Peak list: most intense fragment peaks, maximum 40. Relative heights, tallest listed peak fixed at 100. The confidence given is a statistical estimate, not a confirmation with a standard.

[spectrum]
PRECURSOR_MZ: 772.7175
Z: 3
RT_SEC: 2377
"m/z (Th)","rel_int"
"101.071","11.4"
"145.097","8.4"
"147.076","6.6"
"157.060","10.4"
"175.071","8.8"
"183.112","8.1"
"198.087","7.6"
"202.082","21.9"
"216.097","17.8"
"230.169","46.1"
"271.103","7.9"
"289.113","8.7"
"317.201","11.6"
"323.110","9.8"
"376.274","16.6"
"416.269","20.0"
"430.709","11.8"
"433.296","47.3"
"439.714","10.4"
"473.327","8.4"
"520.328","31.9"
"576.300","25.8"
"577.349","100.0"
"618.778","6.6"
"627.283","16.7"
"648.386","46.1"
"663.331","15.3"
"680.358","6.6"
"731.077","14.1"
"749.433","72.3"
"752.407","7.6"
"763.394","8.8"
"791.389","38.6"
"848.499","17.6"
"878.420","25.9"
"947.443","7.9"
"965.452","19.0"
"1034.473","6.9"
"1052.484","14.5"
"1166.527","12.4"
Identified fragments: 376.274 (y1) | 433.296 (y2) | 520.328 (y3) | 577.349 (y4) | 648.386 (y5) | 749.433 (y6) | 848.499 (y7) | 317.201 (b1) | 416.269 (b2) | 576.300 (b3) | 663.331 (b4) | 791.389 (b5) | 878.420 (b6) | 965.452 (b7) | 1052.484 (b8) | 1166.527 (b9) | 947.443 (b7-H2O) | 1034.473 (b8-H2O) | 763.394 (a5) | 147.076 (internal-SS-CO) | 157.060 (internal-SS-H2O) | 175.071 (internal-SS) | 198.087 (internal-SQ-H2O) | 202.082 (internal-SN) | 216.097 (internal-SQ) | 271.103 (internal-SSN-H2O) | 289.113 (internal-SSN) | 101.071 (imm(Q)) | 230.169 (cleaved tag)
Peptide matches:
  (tmt)-SVC(cam)SQSSSNSSQVTAGSGK(tmt) 0.99
PTMs: a TMT 6/10/11-plex tag on the N-terminus, carbamidomethylation on C3 and a TMT 6/10/11-plex tag on K19 | Elemental formula: C86[13C]8H160N26[15N]2O37S | Calculated mass: 2315.1429 Da | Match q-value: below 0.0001 | Species: Mus musculus | Measured neutral mass: 2315.131 Da

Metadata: Organism: Mus musculus. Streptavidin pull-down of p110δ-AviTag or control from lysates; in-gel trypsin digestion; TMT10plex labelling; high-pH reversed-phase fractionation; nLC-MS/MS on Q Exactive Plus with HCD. Conditions of this sample: material: CD4+ T cell blasts; extract: streptavidin affinity purification; mixed: p110δ-AviTag vs control pull-down, unstimulated vs TCR-stimulated. Peptides were produced with trypsin as the protease. Spectra were recorded on Q Exactive Plus using HCD fragmentation.